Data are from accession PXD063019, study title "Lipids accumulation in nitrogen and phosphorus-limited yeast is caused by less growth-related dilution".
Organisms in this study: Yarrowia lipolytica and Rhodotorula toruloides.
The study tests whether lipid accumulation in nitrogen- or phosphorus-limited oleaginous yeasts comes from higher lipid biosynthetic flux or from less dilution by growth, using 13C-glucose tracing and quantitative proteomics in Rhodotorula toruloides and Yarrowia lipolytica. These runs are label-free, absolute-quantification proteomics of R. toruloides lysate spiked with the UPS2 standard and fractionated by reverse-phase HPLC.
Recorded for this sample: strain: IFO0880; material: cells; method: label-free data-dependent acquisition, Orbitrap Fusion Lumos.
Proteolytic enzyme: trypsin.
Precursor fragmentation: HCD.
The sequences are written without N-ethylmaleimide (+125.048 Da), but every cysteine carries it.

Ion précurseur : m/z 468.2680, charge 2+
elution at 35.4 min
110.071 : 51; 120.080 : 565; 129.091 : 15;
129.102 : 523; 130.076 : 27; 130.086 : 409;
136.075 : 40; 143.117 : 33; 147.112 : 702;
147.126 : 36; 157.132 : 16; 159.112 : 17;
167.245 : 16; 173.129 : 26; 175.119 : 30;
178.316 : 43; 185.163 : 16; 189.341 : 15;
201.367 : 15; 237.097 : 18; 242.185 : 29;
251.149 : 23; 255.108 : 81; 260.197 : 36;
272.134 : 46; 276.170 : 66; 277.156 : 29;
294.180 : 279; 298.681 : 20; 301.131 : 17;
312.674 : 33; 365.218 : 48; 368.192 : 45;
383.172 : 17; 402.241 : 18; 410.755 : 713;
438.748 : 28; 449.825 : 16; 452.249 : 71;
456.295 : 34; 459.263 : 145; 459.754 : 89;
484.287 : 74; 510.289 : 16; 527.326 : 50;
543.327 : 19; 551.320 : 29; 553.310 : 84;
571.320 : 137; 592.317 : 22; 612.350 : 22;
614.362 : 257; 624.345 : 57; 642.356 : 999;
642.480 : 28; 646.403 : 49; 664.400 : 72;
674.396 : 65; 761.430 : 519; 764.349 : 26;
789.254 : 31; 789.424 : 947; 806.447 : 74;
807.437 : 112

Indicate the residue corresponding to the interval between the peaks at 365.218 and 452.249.
The interval measures 87.031 and matches serine (S), residue mass 87.032.

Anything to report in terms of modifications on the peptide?
Negative.

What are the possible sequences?
DRLVSAFK - 0.99

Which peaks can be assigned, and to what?
- 120.080: Imm-F
- 129.102: y(1)-H2O
- 130.086: y(1)-NH3
- 147.112: y(1)
- 255.108: b(2)-NH3
- 272.134: b(2)
- 276.170: y(2)-H2O
- 277.156: y(2)-NH3
- 294.180: y(2)
- 312.674: b(6)-H2O++
- 365.218: y(3)
- 368.192: b(3)-NH3
- 402.241: y(7)-NH3++
- 410.755: y(7)++
- 452.249: y(4)
- 456.295: a(4)
- 459.263: parent-H2O++
- 459.754: parent-NH3++
- 484.287: b(4)
- 543.327: a(5)
- 551.320: y(5)
- 553.310: b(5)-H2O
- 571.320: b(5)
- 614.362: a(6)
- 624.345: b(6)-H2O
- 642.356: b(6)
- 664.400: y(6)
- 761.430: a(7)
- 789.424: b(7)

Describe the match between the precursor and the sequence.
Computed m/z 468.2691, giving -2.3 ppm error.

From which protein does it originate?
RHTO0S15e04324g1_1 (RHTO0S_15e04324g, A0A061BDD3, Rhodotorula toruloides), residues 644 to 651 (shared; other genes: 2).

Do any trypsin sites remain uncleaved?
Cleavage did not occur after R2; the total is 1.